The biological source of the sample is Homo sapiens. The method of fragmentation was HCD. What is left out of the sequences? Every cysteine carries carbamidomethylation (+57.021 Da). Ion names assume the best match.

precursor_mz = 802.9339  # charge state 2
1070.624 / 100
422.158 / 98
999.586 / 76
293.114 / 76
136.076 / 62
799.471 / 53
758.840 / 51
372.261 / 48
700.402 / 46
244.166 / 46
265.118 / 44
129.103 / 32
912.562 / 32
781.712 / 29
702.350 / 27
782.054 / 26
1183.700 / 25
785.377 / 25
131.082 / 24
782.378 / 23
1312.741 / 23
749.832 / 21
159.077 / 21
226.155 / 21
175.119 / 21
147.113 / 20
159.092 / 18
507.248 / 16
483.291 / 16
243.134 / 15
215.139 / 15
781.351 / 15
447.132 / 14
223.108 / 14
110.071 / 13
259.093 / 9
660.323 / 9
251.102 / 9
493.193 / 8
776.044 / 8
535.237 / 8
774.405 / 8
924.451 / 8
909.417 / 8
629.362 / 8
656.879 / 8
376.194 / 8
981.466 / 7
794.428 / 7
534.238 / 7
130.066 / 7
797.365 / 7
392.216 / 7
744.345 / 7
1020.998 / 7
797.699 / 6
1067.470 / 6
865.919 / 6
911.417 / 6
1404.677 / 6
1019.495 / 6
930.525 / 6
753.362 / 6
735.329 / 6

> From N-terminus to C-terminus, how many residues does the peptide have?
Its length is 14 residues.

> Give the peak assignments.
- 147.11: y(1)
- 372.26: y(3)
- 629.36: y(5)
- 700.40: y(6)
- 799.47: y(7)
- 912.56: y(8)
- 999.59: y(9)
- 1070.62: y(10)
- 1183.70: y(11)
- 1312.74: y(12)
- 656.88: y(12)²⁺
- 293.11: b(2)
- 422.16: b(3)
- 535.24: b(4)
- 129.10: y(1)-H2O
- 483.29: y(4)-NH3
- 265.12: a(2)
- 507.25: a(4)
- 794.43: p-NH3²⁺
- 131.08: int AS-CO
- 159.08: int AS
- 215.14: int EI-CO
- 226.16: int PK
- 243.13: int EI
- 259.09: int EE
- 136.08: imm(Y)

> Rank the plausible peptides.
YEEIASLVAEQPKK [highly likely]